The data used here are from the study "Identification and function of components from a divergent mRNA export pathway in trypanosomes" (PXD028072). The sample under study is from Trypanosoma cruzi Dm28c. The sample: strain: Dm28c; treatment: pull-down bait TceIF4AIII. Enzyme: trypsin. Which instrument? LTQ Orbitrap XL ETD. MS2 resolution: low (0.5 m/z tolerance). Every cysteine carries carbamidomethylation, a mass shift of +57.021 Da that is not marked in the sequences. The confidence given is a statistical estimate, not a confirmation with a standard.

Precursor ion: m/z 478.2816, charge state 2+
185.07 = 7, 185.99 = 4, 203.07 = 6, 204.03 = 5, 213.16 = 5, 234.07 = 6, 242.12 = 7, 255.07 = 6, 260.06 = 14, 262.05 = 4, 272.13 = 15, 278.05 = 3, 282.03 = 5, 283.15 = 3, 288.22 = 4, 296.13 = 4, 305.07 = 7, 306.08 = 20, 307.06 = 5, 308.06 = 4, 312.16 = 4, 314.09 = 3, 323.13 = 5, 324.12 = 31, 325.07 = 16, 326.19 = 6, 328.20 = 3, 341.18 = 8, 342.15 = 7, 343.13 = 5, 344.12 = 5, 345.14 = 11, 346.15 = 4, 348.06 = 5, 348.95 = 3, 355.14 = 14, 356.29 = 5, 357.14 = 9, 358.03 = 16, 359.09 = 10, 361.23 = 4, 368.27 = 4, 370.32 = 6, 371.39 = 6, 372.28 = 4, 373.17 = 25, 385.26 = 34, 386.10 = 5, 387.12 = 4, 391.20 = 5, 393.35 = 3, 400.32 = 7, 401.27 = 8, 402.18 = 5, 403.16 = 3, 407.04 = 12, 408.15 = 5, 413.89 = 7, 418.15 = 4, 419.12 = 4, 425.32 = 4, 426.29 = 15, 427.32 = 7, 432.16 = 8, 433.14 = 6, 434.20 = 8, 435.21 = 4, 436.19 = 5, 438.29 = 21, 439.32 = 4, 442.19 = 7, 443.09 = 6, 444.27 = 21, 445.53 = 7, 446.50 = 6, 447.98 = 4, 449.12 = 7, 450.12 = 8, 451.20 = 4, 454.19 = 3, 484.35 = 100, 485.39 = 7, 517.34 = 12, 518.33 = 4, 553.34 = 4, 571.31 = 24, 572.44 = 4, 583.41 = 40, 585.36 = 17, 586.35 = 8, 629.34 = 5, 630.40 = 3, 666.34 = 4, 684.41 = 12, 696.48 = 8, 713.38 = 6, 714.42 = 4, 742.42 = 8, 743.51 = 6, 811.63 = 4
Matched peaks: 272.13 = y2, 385.26 = y3, 484.35 = y4, 583.41 = y5, 696.48 = y6, 260.06 = b3, 373.17 = b4, 571.31 = b6, 684.41 = b7, 368.27 = y3-NH3, 242.12 = b3-H2O, 355.14 = b4-H2O, 454.19 = b5-H2O, 553.34 = b6-H2O, 666.34 = b7-H2O, 345.14 = a4, 444.27 = a5, 386.10 = y3 iso1, 485.39 = y4 iso1, 572.44 = b6 iso1
Proposed peptide: SGDLVVLPR (confidence 99%)
Mods: none | Chemical formula: C42H74N12O13 | Monoisotopic mass: 954.5498 Da | Mass error: -1.2 ppm | Matched intensity: 40% | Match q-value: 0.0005 | Protein match: acireductone dioxygenase (Fe(2+)-requiring) (TCDM_08011, V5D947) | Position in protein: 121-129